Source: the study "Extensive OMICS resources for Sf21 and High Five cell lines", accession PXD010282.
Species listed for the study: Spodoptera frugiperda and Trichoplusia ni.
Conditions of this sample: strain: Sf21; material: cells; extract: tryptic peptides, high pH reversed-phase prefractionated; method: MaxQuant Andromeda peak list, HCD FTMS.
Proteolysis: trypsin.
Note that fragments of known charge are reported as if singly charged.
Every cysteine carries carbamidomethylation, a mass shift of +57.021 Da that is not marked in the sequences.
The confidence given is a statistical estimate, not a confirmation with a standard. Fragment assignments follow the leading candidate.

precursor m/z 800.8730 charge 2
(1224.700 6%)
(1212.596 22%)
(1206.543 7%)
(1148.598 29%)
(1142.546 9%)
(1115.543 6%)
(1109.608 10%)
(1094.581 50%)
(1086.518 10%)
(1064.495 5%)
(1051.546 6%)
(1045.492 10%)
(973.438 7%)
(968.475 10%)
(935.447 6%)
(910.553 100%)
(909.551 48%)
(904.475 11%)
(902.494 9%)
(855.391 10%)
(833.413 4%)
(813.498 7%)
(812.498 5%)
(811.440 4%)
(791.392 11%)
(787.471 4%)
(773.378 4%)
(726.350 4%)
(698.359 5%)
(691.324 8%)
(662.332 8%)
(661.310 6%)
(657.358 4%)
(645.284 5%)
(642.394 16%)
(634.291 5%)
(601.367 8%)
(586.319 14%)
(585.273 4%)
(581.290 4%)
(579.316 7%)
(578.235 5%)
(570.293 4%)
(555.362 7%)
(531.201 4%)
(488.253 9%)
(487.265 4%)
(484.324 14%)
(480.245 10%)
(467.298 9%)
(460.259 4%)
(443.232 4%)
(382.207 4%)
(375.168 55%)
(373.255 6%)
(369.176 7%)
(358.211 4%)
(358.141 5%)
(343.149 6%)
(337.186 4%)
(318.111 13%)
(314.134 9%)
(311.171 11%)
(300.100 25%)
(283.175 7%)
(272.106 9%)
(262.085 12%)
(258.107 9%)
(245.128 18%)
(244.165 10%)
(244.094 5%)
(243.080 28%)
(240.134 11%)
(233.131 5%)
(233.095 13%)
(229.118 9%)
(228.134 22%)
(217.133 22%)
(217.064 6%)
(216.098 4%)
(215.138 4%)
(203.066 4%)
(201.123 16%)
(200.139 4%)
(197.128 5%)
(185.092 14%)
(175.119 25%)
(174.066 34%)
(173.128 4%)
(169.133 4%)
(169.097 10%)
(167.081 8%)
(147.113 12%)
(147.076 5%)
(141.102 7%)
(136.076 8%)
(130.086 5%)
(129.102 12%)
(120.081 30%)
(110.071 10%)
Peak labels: 147.113 = y1 +K | 480.245 = y4 +GFE | 579.316 = y5 +V | 726.350 = y6 +M[Oxidation] | 855.391 = y7 +E | 968.475 = y8 +I | 1115.543 = y9 +F | 1212.596 = y10 +P | 318.111 = b3 +EMG | 129.102 = y1-H2O | 130.086 = y1-NH3 | 791.392 = y7-CH4SO | 904.475 = y8-CH4SO | 1051.546 = y9-CH4SO | 1148.598 = y10-CH4SO | 243.080 = b2-H2O | 300.100 = b3-H2O | 233.095 = a2 | 120.081 = F immonium
ID: EMGAPFIEM[Oxidation]VGFEK
Estimated confidence: 99%
PTMs: oxidation on M9
Chemical formula: C72H109N15O22S2
Calculated mass: 1599.7313 Da
Precursor mass error: +0.1 ppm
Precursor neutral mass: 1599.731 Da